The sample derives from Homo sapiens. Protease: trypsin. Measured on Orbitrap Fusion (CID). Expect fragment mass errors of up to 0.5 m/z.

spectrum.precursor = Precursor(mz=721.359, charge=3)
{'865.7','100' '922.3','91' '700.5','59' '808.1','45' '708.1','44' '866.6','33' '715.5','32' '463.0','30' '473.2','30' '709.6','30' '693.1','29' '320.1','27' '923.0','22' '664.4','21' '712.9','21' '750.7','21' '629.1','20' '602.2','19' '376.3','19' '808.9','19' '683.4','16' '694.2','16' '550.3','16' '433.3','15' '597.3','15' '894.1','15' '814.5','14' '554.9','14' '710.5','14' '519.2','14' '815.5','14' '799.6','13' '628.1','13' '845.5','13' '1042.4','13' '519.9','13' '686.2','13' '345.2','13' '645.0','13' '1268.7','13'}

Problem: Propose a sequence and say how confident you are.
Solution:
1. DGM[Oxidation]LDDDEFALANHLIK[TMT6plex]: confident, 99%

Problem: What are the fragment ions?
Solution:
ion	m/z
b3+	320.1
y1+	376.3
b4+	433.3
y6++	463.0
y8++	554.9
y3+	602.2
y15+++	664.4
y10++	693.1
precursor-H2O+++	715.5
y11++	750.7
y12++	808.1
y13++	865.7
b16++	894.1
y14++	922.3

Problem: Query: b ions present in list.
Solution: b3, b4 and b16.

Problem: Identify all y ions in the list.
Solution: y1, y3, y6, y8, y10, y11, y12, y13, y14 and y15.

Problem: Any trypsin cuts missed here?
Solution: No.